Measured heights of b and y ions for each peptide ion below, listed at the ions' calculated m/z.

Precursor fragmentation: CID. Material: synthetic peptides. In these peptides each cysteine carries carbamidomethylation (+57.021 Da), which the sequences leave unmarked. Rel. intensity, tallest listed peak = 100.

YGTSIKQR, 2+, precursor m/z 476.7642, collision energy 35
• 175.119 = 55 (y1)
• 221.092 = 22 (b2)
• 303.178 = 42 (y2)
• 316.198 = 27 (y5++)
• 322.140 = 24 (b3)
• 366.722 = 79 (y6++)
• 389.708 = 25 (b7++)
• 395.233 = 100 (y7++)
• 409.172 = 15 (b4)
• 431.272 = 95 (y3)
• 522.256 = 11 (b5)
• 544.357 = 44 (y4)
• 631.389 = 64 (y5)
• 650.351 = 24 (b6)
• 732.436 = 22 (y6)
• 778.409 = 26 (b7)
• 789.458 = 18 (y7)

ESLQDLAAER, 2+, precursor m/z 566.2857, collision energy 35
• 175.119 = 7 (y1)
• 217.082 = 2 (b2)
• 280.164 = 1 (y5++)
• 304.162 = 25 (y2)
• 330.166 = 2 (b3)
• 375.199 = 85 (y3)
• 401.706 = 10 (y7++)
• 446.236 = 100 (y4)
• 458.225 = 22 (b4)
• 458.248 = 22 (y8++)
• 501.764 = 2 (y9++)
• 559.320 = 26 (y5)
• 573.251 = 1 (b5)
• 674.347 = 68 (y6)
• 686.336 = 5 (b6)
• 757.373 = 7 (b7)
• 802.405 = 24 (y7)
• 828.410 = 4 (b8)
• 915.489 = 7 (y8)
• 957.452 = 4 (b9)
• 1002.521 = 1 (y9)

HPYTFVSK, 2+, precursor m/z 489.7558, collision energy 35
• 147.113 = 2 (y1)
• 234.145 = 9 (y2)
• 235.119 = 39 (b2)
• 291.168 = 1 (y5++)
• 323.653 = 1 (b5++)
• 333.213 = 2 (y3)
• 373.187 = 1 (b6++)
• 398.182 = 1 (b3)
• 416.703 = 1 (b7++)
• 421.226 = 100 (y7++)
• 499.230 = 1 (b4)
• 581.329 = 6 (y5)
• 646.298 = 1 (b5)
• 744.393 = 47 (y6)
• 745.367 = 27 (b6)
• 832.399 = 7 (b7)
• 841.445 = 96 (y7)

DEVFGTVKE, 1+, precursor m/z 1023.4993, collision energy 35
• 344.145 = 23 (b3)
• 375.224 = 13 (y3)
• 476.271 = 14 (y4)
• 491.214 = 15 (b4)
• 533.293 = 43 (y5)
• 548.235 = 8 (b5)
• 649.283 = 33 (b6)
• 680.361 = 93 (y6)
• 748.351 = 34 (b7)
• 779.430 = 82 (y7)
• 876.446 = 9 (b8)
• 908.472 = 100 (y8)

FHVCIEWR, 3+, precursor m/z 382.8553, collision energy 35
• 143.071 = 6 (b2++)
• 175.119 = 5 (y1)
• 181.103 = 2 (y2++)
• 192.605 = 1 (b3++)
• 245.624 = 11 (y3++)
• 272.620 = 14 (b4++)
• 285.135 = 5 (b2)
• 302.166 = 12 (y4++)
• 329.163 = 36 (b5++)
• 361.198 = 100 (y2)
• 382.181 = 1 (y5++)
• 384.203 = 1 (b3)
• 393.684 = 30 (b6++)
• 431.716 = 3 (y6++)
• 486.723 = 4 (b7++)
• 490.241 = 97 (y3)
• 500.245 = 2 (y7++)
• 544.234 = 59 (b4)
• 603.325 = 10 (y4)
• 657.318 = 19 (b5)
• 786.360 = 2 (b6)

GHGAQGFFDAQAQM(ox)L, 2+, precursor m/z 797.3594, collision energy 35
• 252.109 = 2 (b3)
• 279.137 = 26 (y2)
• 323.146 = 4 (b4)
• 328.151 = 2 (b7++)
• 407.196 = 16 (y3)
• 451.205 = 12 (b5)
• 459.199 = 1 (b9++)
• 478.233 = 30 (y4)
• 494.717 = 1 (b10++)
• 508.226 = 6 (b6)
• 558.747 = 3 (b11++)
• 594.265 = 3 (b12++)
• 606.292 = 21 (y5)
• 655.295 = 42 (b7)
• 658.294 = 36 (b13++)
• 677.329 = 31 (y6)
• 731.812 = 100 (b14++)
• 792.356 = 1 (y7)
• 802.363 = 7 (b8)
• 917.390 = 43 (b9)
• 939.424 = 33 (y8)
• 988.427 = 49 (b10)
• 1086.492 = 6 (y9)
• 1116.486 = 96 (b11)
• 1143.514 = 17 (y10)
• 1187.523 = 62 (b12)
• 1271.573 = 6 (y11)
• 1315.581 = 63 (b13)
• 1342.610 = 1 (y12)
• 1399.631 = 3 (y13)
• 1462.617 = 1 (b14)